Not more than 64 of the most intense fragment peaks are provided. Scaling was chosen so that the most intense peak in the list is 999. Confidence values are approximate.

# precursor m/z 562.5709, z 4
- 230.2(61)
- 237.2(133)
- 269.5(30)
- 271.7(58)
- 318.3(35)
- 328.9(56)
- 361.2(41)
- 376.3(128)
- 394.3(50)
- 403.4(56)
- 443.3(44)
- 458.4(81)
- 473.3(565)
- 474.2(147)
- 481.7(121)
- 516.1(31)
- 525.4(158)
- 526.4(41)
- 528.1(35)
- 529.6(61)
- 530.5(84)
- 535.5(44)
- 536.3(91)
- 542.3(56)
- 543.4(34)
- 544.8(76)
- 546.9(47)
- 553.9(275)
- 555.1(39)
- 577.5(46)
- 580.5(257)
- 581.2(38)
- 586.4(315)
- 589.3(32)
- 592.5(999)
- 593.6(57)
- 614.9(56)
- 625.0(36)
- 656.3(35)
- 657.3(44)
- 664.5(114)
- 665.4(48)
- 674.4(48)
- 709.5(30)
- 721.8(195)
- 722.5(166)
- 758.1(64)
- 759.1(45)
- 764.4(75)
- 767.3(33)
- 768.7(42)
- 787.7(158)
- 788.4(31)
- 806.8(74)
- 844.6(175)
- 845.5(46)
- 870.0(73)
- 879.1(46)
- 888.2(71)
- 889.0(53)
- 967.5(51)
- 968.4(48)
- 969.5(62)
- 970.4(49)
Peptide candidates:
#1 [TMT6plex]-KK[TMT6plex]AEPSEVDMNSPK[TMT6plex] (70%)
#2 K[TMT6plex]K[TMT6plex]AEPSEVDMNSPK[TMT6plex] (20%)
From protein: Nucleolar RNA helicase 2 (DDX21, Q9NR30)
Peak assignments (top candidate): 592.5 [b12^3]; 473.3 [y2]; 721.8 [b9^2]; 844.6 [b11^2]; 787.7 [b10^2]; 525.4 [b10^3]; 474.2 [y2 iso1]; 237.2 [y2^2]; 376.3 [y1]; 481.7 [b9^3]; 664.5 [b8^2]; 458.4 [b4^2]; 888.2 [b12^2]; 614.9 [b7^2]; 674.4 [y4]

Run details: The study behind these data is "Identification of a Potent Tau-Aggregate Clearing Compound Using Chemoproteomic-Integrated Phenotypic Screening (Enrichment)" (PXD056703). Sample from Homo sapiens. Chemoproteomic target identification for a tau-aggregate clearing compound: SH-SY5Y cells were treated with photoaffinity/alkyne probe compounds with or without excess competitor compound, and probe-labelled proteins were enriched and quantified by TMT multiplexing. The study aims to find the protein targets (e.g. ER thioredoxin-domain proteins) that mediate tau aggregate clearance. Sample details: strain: SH-SY5Y; material: cell lysate; extract: streptavidin enrichment of probe-labelled proteins. Digestion was done with trypsin. Setup: Orbitrap Fusion Lumos, CID. Low-resolution MS/MS; allow 0.5 m/z on fragment masses.